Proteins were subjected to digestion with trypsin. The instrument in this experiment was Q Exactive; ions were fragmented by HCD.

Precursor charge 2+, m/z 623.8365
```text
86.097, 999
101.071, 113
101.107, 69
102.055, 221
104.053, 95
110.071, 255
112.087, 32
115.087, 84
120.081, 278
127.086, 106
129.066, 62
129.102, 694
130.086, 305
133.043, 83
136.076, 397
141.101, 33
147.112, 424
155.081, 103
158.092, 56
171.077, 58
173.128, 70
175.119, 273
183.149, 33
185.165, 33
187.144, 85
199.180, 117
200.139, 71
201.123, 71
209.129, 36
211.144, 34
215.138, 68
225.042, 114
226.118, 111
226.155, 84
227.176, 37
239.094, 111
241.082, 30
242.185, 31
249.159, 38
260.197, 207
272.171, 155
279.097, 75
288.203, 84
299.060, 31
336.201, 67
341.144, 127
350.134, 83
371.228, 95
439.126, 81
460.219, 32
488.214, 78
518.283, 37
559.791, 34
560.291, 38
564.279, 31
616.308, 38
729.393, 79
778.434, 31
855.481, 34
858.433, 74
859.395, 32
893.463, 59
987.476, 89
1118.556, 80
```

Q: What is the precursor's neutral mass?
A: First m/z − 1.00728, then × 2: 1245.658 Da.

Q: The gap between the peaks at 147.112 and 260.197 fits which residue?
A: Observed 113.085, residue mass 113.084, matched to leucine or isoleucine (L/I).

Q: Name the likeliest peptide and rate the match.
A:
- KPQDFLEELK (prob. 99%)

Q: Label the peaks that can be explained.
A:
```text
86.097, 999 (L/I immonium)
101.071, 113 (Q immonium)
101.107, 69 (a1)
102.055, 221 (E immonium)
104.053, 95 (?)
110.071, 255 (?)
112.087, 32 (?)
115.087, 84 (?)
120.081, 278 (F immonium)
127.086, 106 (?)
129.066, 62 (?)
129.102, 694 (y1-H2O)
130.086, 305 (y1-NH3)
133.043, 83 (?)
136.076, 397 (?)
141.101, 33 (?)
147.112, 424 (y1)
155.081, 103 (?)
158.092, 56 (?)
171.077, 58 (?)
173.128, 70 (?)
175.119, 273 (?)
183.149, 33 (?)
185.165, 33 (?)
187.144, 85 (?)
199.180, 117 (?)
200.139, 71 (?)
201.123, 71 (?)
209.129, 36 (b2-NH3)
211.144, 34 (?)
215.138, 68 (?)
225.042, 114 (?)
226.118, 111 (internal-PQ)
226.155, 84 (b2)
227.176, 37 (?)
239.094, 111 (?)
241.082, 30 (?)
242.185, 31 (y2-H2O)
249.159, 38 (?)
260.197, 207 (y2)
272.171, 155 (?)
279.097, 75 (?)
288.203, 84 (?)
299.060, 31 (?)
336.201, 67 (b3-H2O)
341.144, 127 (internal-PQD)
350.134, 83 (?)
371.228, 95 (y3-H2O)
439.126, 81 (?)
460.219, 32 (?)
488.214, 78 (internal-PQDF)
518.283, 37 (y4)
559.791, 34 (y9 2+)
560.291, 38 (y9 2+ isotope)
564.279, 31 (?)
616.308, 38 (b5)
729.393, 79 (b6)
778.434, 31 (y6)
855.481, 34 (?)
858.433, 74 (b7)
859.395, 32 (?)
893.463, 59 (y7)
987.476, 89 (b8)
1118.556, 80 (?)
```

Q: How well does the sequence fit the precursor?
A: By calculation the m/z is 623.8375, which means an error of -1.6 ppm.

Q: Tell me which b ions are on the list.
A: b2, b5, b6, b7 and b8.

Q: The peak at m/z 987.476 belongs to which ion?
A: The peak at m/z 987.476 is b8: the first 8 residues (KPQDFLEE), charge 1+.

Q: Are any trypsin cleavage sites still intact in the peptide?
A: No.